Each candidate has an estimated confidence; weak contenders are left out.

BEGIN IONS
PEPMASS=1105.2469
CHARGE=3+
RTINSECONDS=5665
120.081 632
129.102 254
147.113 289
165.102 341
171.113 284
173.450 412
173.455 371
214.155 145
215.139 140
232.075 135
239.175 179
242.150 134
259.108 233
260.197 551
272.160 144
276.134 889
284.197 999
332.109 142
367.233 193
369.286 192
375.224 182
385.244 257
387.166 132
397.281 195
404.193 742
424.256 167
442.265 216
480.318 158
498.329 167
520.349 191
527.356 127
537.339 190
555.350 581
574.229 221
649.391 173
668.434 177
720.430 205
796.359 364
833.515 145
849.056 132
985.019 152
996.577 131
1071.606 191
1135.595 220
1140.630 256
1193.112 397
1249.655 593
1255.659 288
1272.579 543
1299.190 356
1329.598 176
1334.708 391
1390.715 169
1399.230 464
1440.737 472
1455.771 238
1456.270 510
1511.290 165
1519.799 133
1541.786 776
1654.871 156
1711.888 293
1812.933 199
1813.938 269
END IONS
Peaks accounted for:
- 147.113: y1
- 260.197: y2
- 375.224: y3
- 1071.606: y10
- 1135.595: y20++
- 1193.112: y21++
- 1249.655: y22++
- 1299.190: y23++
- 1334.708: y24++
- 1399.230: y25++
- 1455.771: y26++
- 1519.799: y27++
- 276.134: b2
- 404.193: b3
- 129.102: y1-H2O
- 996.577: y9-H2O
- 1390.715: y25-NH3++
- 1511.290: y27-NH3++
- 259.108: b2-NH3
- 387.166: b3-NH3
- 120.081: imm. F
- 1456.270: y26++ M+1
Leading candidate: FQQIEAVIDENIRPMLVMDGGNLEILDIK (90%)
Mods: none | Chemical formula: C146H241N37O46S2 | Explained intensity: 42% | Bond coverage: 12 of 28 | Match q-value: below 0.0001 | Protein: Nitrogen fixation protein NifU (SMUL_2994, A0AA86E0P9) | Species: Sulfurospirillum multivorans | Observed mass: 3312.719 Da
Further peaks fit a co-eluting peptide: VALITGITGQDGSYLAEFLLK/2 at m/z 1105.11, with b2 171.113, b3 284.197, b4 397.281, b5 498.329, y4 520.349, b6 555.350, y5 649.391, b7 668.434, y6 720.430, y7 833.515, y10 1140.630, y11 1255.659, y13 1440.737, y14 1541.786, y15 1654.871, y16 1711.888, y17 1812.933

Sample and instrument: The study covers Sulfurospirillum multivorans and Sulfurospirillum cavolei NBRC 109482. Experimental condition: material: cells; extract: crude extract, short SDS gel cleanup. Peptides were produced with trypsin as the protease. The mass spectrometer used was Orbitrap Fusion, with HCD as the fragmentation method.